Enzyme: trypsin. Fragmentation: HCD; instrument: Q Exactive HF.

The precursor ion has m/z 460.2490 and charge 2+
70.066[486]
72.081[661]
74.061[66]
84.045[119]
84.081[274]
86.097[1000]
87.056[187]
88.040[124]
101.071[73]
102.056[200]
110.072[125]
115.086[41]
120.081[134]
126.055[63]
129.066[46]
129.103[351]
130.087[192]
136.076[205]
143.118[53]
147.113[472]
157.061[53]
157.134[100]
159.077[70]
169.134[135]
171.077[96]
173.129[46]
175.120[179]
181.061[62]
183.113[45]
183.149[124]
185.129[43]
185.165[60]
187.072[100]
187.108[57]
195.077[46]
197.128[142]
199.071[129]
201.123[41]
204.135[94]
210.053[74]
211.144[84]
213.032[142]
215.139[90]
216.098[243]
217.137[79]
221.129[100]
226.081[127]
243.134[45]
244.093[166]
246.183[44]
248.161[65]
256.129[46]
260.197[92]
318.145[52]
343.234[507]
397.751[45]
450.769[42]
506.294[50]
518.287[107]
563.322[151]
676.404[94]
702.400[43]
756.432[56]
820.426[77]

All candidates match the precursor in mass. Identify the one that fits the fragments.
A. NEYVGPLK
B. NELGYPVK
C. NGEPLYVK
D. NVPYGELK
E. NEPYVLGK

B, namely NELGYPVK. Matching the b and y ions to the spectrum gives 4 for A, 7 for B, 2 for C, 2 for D and 4 for E.

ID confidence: 99%
Ion assignments: [(70.066, "Imm-P"), (72.081, "Imm-V"), (84.045, "Imm-E-H2O"), (84.081, "Imm-K-NH3"), (86.097, "Imm-L/I"), (87.056, "a1"), (102.056, "Imm-E"), (129.103, "y1-H2O"), (130.087, "y1-NH3"), (136.076, "Imm-Y"), (147.113, "y1"), (169.134, "internal PV-CO"), (197.128, "internal PV"), (215.139, "internal EL-CO"), (216.098, "a2"), (226.081, "b2-H2O"), (243.134, "internal EL"), (244.093, "b2"), (246.183, "y2"), (318.145, "internal GYP"), (343.234, "y3"), (506.294, "y4"), (563.322, "y5"), (676.404, "y6")]